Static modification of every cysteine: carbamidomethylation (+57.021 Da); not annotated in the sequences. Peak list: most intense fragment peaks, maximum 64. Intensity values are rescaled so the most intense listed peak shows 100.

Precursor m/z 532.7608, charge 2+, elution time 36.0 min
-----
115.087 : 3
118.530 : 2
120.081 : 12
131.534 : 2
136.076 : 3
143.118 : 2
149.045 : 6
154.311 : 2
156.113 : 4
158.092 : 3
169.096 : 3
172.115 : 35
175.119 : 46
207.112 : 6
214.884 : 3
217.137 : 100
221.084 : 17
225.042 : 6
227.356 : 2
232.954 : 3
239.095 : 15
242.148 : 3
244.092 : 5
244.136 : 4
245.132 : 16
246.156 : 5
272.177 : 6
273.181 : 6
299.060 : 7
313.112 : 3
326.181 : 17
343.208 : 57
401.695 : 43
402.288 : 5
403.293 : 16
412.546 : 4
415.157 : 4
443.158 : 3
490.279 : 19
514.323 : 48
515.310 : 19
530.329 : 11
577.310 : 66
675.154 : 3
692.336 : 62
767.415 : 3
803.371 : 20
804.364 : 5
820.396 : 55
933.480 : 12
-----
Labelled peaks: 175.119 (y1 +R) | 246.156 (y2 +A) | 343.208 (y3 +P) | 490.279 (y4 +F) | 577.310 (y5 +S) | 692.336 (y6 +D) | 820.396 (y7 +Q) | 933.480 (y8 +L) | 245.132 (b2 +ML) | 158.092 (y1-NH3) | 326.181 (y3-NH3) | 803.371 (y7-NH3) | 401.695 (y7-H2O(2+)) | 217.137 (a2) | 169.096 (internal PA) | 242.148 (internal LQ) | 244.092 (internal QD) | 120.081 (imm F)
Best match: MLQDSFPAR
Probability: 99%
Calculated monoisotopic mass: 1063.5121 Da
Explained intensity: 68%
Species: Homo sapiens
Neutral mass: 1063.507 Da

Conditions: The sample comes from Homo sapiens. Dissociation method: HCD.